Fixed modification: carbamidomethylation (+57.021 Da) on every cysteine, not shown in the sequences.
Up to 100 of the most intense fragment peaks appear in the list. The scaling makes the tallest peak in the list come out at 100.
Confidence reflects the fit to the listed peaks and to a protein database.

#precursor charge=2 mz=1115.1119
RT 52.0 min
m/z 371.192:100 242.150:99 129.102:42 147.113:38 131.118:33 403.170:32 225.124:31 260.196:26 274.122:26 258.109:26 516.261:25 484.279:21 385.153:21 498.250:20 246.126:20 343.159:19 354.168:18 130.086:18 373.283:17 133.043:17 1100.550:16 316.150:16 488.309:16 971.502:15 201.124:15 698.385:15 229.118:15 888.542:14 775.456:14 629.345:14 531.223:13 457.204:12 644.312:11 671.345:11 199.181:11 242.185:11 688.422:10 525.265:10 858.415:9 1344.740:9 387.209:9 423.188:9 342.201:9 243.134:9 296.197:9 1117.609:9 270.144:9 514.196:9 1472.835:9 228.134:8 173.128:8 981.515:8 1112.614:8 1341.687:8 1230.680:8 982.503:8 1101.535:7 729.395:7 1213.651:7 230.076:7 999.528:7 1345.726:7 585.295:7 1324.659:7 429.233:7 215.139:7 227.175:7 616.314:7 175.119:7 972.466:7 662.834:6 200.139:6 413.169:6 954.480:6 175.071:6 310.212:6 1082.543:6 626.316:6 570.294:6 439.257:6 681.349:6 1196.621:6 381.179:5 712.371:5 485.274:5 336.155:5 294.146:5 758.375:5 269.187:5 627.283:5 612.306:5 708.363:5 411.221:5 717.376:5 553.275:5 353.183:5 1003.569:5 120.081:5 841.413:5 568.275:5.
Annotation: [(147.113, "y1"), (260.196, "y2"), (373.283, "y3"), (488.309, "y4"), (688.422, "y6"), (775.456, "y7"), (888.542, "y8"), (1003.569, "y9"), (1117.609, "y10"), (1344.740, "y12"), (1472.835, "y13"), (242.150, "b2"), (371.192, "b3"), (484.279, "b4"), (644.312, "b5"), (999.528, "b8"), (1112.614, "b9"), (1341.687, "b11"), (671.345, "b11²⁺"), (129.102, "y1-H2O"), (130.086, "y1-NH3"), (242.185, "y2-H2O"), (225.124, "b2-NH3"), (353.183, "b3-H2O"), (354.168, "b3-NH3"), (627.283, "b5-NH3"), (981.515, "b8-H2O"), (982.503, "b8-NH3"), (1324.659, "b11-NH3"), (662.834, "b11-NH3²⁺"), (616.314, "a5"), (173.128, "int. LS-CO"), (175.071, "int. SS"), (199.181, "int. LI-CO"), (200.139, "int. NL-CO"), (201.124, "int. LS"), (215.139, "int. EL-CO"), (227.175, "int. LI"), (228.134, "int. NL"), (229.118, "int. DL"), (230.076, "int. ND"), (243.134, "int. EL"), (246.126, "int. LC-CO"), (258.109, "int. QE"), (274.122, "int. LC"), (316.150, "int. DLS"), (342.201, "int. LDL"), (343.159, "int. LND"), (387.209, "int. LCL"), (429.233, "int. SLDL"), (457.204, "int. NLND"), (516.261, "int. CLKN"), (531.223, "int. QELC"), (133.043, "Imm-C(cam)")]
Proposed peptides:
1) LQELCLKNLNDLSSLDLIK (99%)
PTMs: only the fixed ones | Molecular formula: C97H169N25O32S | Monoisotopic mass: 2228.2086 Da | Precursor error: +0.3 ppm | Share of listed intensity explained: 69% | Cleavages seen: 16 of 18 | Neutral mass: 2228.209 Da | Order taken from the database: L1-Q2, S14-L15

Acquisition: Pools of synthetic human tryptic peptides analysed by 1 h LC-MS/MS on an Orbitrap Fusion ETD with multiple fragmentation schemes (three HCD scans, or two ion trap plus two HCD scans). Sample details: run type: standard. Which fragmentation method? HCD. The peptides are synthetic standards.